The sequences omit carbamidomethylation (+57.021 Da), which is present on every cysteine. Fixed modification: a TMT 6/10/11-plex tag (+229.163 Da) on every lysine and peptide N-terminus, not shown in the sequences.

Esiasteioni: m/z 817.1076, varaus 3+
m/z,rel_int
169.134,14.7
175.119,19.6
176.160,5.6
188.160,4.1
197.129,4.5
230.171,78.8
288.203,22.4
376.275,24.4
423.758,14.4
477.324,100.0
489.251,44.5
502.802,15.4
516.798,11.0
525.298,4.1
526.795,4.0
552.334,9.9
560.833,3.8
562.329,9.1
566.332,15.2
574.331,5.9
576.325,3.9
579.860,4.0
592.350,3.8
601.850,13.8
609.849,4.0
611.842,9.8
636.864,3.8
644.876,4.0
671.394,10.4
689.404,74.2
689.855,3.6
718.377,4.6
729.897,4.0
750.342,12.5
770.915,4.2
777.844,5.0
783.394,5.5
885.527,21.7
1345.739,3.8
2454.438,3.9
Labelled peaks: none made
Proposed peptide: not identified

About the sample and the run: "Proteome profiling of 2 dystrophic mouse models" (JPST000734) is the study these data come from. Taxon: Mus musculus. The sample: strain: C57BL/6 background; material: tibialis anterior muscle; health: mixed: healthy and Duchenne muscular dystrophy models; time: 80 weeks of age; multiplexed genotypes: wild type, mdx, mdx52 (3 mice each); fraction: IEF fraction 53. The proteins underwent trypsin digestion. Acquired on Q Exactive with HCD.